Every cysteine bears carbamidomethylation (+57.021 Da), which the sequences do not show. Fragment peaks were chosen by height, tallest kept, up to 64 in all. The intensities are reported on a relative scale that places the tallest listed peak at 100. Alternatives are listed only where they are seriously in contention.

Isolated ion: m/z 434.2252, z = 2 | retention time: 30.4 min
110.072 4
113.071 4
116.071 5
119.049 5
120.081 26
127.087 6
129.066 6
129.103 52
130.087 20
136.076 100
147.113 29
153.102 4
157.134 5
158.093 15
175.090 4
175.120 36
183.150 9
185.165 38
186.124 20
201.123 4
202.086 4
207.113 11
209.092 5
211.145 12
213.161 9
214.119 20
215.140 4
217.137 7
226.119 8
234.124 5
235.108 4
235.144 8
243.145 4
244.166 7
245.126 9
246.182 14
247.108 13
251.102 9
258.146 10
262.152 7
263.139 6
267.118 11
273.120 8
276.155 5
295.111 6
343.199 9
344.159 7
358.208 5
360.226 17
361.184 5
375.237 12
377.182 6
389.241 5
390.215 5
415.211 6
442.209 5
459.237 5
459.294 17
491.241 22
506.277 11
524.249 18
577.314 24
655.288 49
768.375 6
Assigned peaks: {"175.120": "y1", "361.184": "y3", "524.249": "y4", "655.288": "y5", "768.375": "y6", "213.161": "b2", "158.093": "y1-NH3", "273.120": "y2-NH3", "344.159": "y3-NH3", "185.165": "a2", "136.076": "imm(Y)"}
Possible sequences: {"VIMYADR": "very strong"}
Modified residues: none | Molecular formula: C38H62N10O11S | Monoisotopic mass: 866.4320 Da | Bonds covered: 5 of 6

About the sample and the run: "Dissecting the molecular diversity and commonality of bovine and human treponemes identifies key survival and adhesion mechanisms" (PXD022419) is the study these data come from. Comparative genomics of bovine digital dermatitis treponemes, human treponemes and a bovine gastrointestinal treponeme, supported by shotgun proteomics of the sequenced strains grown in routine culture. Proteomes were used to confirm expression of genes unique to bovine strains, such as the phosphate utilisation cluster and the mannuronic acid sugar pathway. Recorded for this sample: material: cell pellet. Protein cleavage by trypsin. Instrument: Q Exactive.